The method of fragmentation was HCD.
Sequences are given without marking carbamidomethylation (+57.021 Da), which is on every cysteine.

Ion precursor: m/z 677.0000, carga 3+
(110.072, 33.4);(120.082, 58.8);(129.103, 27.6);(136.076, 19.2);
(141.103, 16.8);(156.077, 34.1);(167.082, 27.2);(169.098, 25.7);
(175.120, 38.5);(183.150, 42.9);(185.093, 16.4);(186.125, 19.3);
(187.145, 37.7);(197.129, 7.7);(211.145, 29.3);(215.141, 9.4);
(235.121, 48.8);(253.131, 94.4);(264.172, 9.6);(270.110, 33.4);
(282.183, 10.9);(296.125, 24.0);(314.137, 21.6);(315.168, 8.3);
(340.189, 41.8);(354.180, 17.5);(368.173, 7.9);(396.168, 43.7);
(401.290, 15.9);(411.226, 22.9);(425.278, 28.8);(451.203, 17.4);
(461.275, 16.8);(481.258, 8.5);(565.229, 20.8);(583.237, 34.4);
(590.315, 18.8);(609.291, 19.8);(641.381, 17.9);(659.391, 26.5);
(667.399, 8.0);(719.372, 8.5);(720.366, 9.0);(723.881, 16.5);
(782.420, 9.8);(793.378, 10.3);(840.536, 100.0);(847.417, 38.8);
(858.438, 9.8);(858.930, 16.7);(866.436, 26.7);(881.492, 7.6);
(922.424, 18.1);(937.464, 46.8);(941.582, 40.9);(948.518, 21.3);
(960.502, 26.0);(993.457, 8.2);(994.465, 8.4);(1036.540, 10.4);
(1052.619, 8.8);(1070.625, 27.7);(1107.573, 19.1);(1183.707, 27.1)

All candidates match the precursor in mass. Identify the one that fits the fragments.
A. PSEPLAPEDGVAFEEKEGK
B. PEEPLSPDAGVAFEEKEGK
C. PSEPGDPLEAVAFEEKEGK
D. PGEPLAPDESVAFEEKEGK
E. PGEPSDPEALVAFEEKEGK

Final answer: C, PSEPGDPLEAVAFEEKEGK. Per candidate, the matched b and y ions number 9 for A, 6 for B, 14 for C, 6 for D and 8 for E.

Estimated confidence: 0.99
Peaks accounted for: {"Imm-F": 120.082, "y8": 937.464, "PLE internal": 340.189, "b6": 583.237, "PGD internal": 270.110, "y1-H2O": 129.103, "b2-H2O": 167.082, "y7": 866.436, "b3-H2O": 296.125, "PLEA internal": 411.226, "b3": 314.137, "b6-H2O": 565.229, "PGDPLE internal": 609.291, "y2-H2O": 186.125, "y10": 1107.573, "y5": 590.315, "b9": 922.424, "y4": 461.275, "y13²⁺": 723.881, "b2": 185.093, "y9": 1036.540, "b8": 793.378, "y16²⁺": 858.438, "y6": 719.372, "b10 13C": 994.465, "y3-H2O": 315.168, "b10": 993.457}